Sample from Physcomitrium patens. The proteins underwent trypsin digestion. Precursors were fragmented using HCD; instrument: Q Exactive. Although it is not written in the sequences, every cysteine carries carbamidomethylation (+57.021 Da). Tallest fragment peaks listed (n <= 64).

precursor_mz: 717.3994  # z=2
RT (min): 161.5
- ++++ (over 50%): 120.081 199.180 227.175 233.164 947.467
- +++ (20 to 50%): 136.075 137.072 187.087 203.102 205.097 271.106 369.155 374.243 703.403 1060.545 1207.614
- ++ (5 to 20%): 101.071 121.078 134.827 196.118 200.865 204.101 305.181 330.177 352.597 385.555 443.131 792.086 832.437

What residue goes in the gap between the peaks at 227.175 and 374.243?
Measured gap 147.068 versus residue mass 147.068: a match to phenylalanine (F).

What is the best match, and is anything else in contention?
IIFIDEVDAIGTK (confident)

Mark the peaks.
120.081 is immonium F; 199.180 is a2; 227.175 is b2; 305.181 is y3; 374.243 is b3; 703.403 is y7; 832.437 is y8; 947.467 is y9; 1060.545 is y10; 1207.614 is y11

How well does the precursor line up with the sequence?
The calculated m/z is 717.3979, so the error is +2.0 ppm.

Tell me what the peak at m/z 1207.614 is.
The signal at m/z 1207.614 is annotated y11: the last 11 residues (FIDEVDAIGTK), charge 1+.

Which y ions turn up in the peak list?
y3, y7, y8, y9, y10 and y11.